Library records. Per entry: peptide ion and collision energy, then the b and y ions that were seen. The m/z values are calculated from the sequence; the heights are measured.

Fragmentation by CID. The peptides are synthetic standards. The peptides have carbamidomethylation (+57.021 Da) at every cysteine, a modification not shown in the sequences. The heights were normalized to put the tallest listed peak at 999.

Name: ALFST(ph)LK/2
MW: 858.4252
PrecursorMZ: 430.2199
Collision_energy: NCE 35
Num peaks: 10
185.128 280 b2
260.197 20 y2
332.197 50 b3
338.159 80 y5(2+)
394.701 60 y6(2+)
419.229 20 b4
441.211 20 y3
528.243 130 y4
600.243 30 b5
675.311 999 y5

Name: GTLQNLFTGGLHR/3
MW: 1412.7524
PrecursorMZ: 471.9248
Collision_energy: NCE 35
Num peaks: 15
159.076 40 b2
270.156 40 y5(2+)
272.160 10 b3
312.178 20 y2
320.680 70 y6(2+)
394.214 110 y7(2+)
400.219 20 b4
482.283 30 y4
507.778 170 y9(2+)
539.305 100 y5
571.807 340 y10(2+)
627.346 20 b6
628.349 999 y11(2+)
640.353 130 y6
787.421 30 y7

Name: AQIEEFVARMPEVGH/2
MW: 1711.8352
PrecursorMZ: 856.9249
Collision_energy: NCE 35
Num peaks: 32
312.167 120 y3
313.187 30 b3
441.209 40 y4
442.230 30 b4
522.777 10 b9(2+)
538.262 539 y5
571.272 60 b5
636.314 60 y11(2+)
636.824 20 b11(2+)
669.302 340 y6
700.835 100 y12(2+)
701.345 120 b12(2+)
718.341 60 b6
750.879 30 b13(2+)
757.377 330 y13(2+)
779.390 50 b14(2+)
817.409 100 b7
821.406 30 y14(2+)
825.404 490 y7
888.446 60 b8
896.441 599 y8
995.509 310 y9
1044.547 549 b9
1142.578 290 y10
1175.588 999 b10
1271.620 170 y11
1272.641 110 b11
1400.663 140 y12
1401.683 400 b12
1500.752 519 b13
1513.747 70 y13
1557.773 450 b14

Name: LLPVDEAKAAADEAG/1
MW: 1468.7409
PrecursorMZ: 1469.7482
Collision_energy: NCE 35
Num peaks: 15
667.366 40 b6
732.352 140 y8
738.403 130 b7
803.389 140 y9
866.498 110 b8
932.432 200 y10
937.535 460 b9
1008.572 500 b10
1047.459 120 y11
1079.609 100 b11
1146.527 10 y12
1194.636 10 b12
1243.580 999 y13
1323.679 639 b13
1356.664 30 y14

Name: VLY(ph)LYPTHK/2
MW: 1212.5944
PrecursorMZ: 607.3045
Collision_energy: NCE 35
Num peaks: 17
213.160 90 b2
284.172 40 y2
385.219 50 y3
456.189 509 b3
482.272 999 y4
501.228 519 y7(2+)
534.252 20 b8(2+)
557.770 430 y8(2+)
569.273 470 b4
645.336 539 y5
732.337 500 b5
758.420 320 y6
829.390 50 b6
930.437 10 b7
1001.449 599 y7
1067.496 70 b8
1114.533 20 y8

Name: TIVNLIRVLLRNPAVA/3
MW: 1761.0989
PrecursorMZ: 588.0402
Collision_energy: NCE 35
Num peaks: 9
189.123 10 y2
455.298 30 b8(2+)
511.840 50 b9(2+)
646.432 20 b11(2+)
703.454 50 b12(2+)
740.441 30 y7
774.491 50 y14(2+)
787.499 999 b14(2+)
837.033 130 b15(2+)

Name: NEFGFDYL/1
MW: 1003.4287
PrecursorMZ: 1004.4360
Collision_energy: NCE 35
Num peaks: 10
391.161 90 b3
410.192 10 y3
448.183 40 b4
557.261 40 y4
595.251 160 b5
614.282 90 y5
710.278 480 b6
761.350 759 y6
873.341 999 b7
890.393 70 y7

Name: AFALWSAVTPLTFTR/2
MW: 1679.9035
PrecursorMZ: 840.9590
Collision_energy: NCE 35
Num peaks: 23
290.150 50 b3
403.234 60 b4
423.235 50 y3
524.283 60 y4
589.313 200 b5
637.367 10 y5
639.846 20 y11(2+)
676.345 100 b6
696.388 40 y12(2+)
734.420 999 y6
747.382 230 b7
835.467 290 y7
846.451 50 b8
934.536 589 y8
947.499 460 b9
1005.573 270 y9
1092.605 549 y10
1157.635 40 b11
1258.683 40 b12
1278.684 220 y11
1391.768 20 y12
1405.751 20 b13
1506.799 20 b14

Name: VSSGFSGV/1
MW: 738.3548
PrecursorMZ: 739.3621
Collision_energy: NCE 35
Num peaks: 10
262.140 80 y3
274.140 50 b3
331.161 40 b4
409.208 150 y4
466.230 210 y5
478.230 759 b5
553.262 999 y6
565.262 390 b6
622.283 500 b7
640.294 260 y7

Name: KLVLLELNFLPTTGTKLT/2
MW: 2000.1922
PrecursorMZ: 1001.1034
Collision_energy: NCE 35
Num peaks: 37
341.255 30 b3
361.245 20 y3
454.339 60 b4
519.314 40 y5
539.811 20 y10(2+)
567.423 120 b5
620.361 130 y6
696.465 110 b6
717.896 10 y13(2+)
721.409 30 y7
741.950 10 b13(2+)
770.461 20 b14(2+)
774.438 10 y14(2+)
809.549 190 b7
818.462 859 y8
820.985 50 b15(2+)
830.980 10 y15(2+)
880.514 10 y16(2+)
885.032 110 b16(2+)
923.592 150 b8
931.546 220 y9
937.056 40 y17(2+)
941.574 639 b17(2+)
1070.661 240 b9
1078.614 130 y10
1183.745 999 b10
1192.657 230 y11
1280.798 30 b11
1305.741 190 y12
1381.845 170 b12
1434.784 220 y13
1482.893 80 b13
1539.915 30 b14
1547.868 100 y14
1640.962 80 b15
1660.952 80 y15
1760.020 30 y16

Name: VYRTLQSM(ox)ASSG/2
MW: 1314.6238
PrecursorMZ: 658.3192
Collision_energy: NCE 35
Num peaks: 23
250.103 60 y3
263.139 20 b2
321.140 40 y4
419.240 300 b3
468.176 50 y5
498.253 90 b8(2+)
520.288 90 b4
527.253 30 y10(2+)
533.771 490 b9(2+)
555.208 559 y6
577.287 999 b10(2+)
608.785 70 y11(2+)
620.803 529 b11(2+)
633.372 280 b5
683.266 150 y7
761.430 829 b6
796.351 20 y8
848.462 170 b7
897.398 250 y9
995.498 280 b8
1053.499 70 y10
1066.535 430 b9
1153.567 140 b10